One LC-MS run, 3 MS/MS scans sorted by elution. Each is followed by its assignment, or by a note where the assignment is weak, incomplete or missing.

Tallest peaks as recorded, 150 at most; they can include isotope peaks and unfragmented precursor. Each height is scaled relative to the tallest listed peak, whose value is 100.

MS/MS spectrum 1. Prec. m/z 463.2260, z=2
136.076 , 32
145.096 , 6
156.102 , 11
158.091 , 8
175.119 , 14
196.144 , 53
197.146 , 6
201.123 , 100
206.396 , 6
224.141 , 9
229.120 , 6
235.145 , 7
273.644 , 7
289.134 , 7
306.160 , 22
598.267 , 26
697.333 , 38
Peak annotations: 136.076 Imm-Y, 158.091 y1-NH3+, 175.119 y1+, 201.123 a2+, 229.120 b2+, 289.134 y2-NH3+, 306.160 y2+, 598.267 y4+, 697.333 y5+
Proposed sequence: DIVYEMR (confidence 90%)
Explained intensity: 71%
Stretches of unproven order: D1-I2, Y4-E5

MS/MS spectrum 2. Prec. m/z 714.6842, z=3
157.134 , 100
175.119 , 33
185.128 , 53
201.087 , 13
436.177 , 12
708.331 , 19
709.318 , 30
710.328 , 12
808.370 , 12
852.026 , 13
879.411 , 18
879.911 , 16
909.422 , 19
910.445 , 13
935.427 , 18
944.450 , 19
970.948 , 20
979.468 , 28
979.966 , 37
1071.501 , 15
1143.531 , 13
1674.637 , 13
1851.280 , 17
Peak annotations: 157.134 a2+, 175.119 y1+, 185.128 b2+, 201.087 int AE, 709.318 y5+, 808.370 y6+, 879.411 y14++, 879.911 y14++ isotope, 909.422 y7+, 935.427 y15-NH3++, 970.948 y16-NH3++, 979.468 y16++, 979.966 y16++ isotope, 1143.531 y9+
Proposed sequence: ALAELTERDYATVEEFER (confidence 90%)
Explained intensity: 76%
Stretches of unproven order: A1-L2, A3-E4, L5-D9, Y10-A11, E14-E17

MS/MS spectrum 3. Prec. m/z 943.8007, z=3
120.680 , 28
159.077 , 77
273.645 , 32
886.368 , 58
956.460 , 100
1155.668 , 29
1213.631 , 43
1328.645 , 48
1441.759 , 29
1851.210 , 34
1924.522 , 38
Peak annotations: 159.077 b2+, 956.460 y8+, 1213.631 y22++, 1328.645 y11+
Proposed sequence: TGASSSATELVEGVVLDKEPVNENMPR (confidence 60%) / something unlisted (confidence 40%)

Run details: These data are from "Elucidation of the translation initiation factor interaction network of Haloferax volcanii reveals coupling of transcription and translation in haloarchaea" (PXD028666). The biological material was derived from Haloferax volcanii. The study maps the protein-protein interaction network of archaeal translation initiation factors and RNA polymerase subunits in Haloferax volcanii. N-terminally His6-tagged baits were overproduced in deletion or wild-type strains, affinity isolated under high salt, and co-isolated proteins identified by LC-MS/MS, with DHFR-overproducing and empty-vector strains as negative controls, in three biological replicates. Conditions of this sample: material: cytoplasmic extract, nickel affinity eluate; extract: His6-tag co-affinity isolation, tryptic digest. Proteins were proteolysed with trypsin. The peptide ions were fragmented by HCD; the mass spectrometer was LTQ Orbitrap Velos.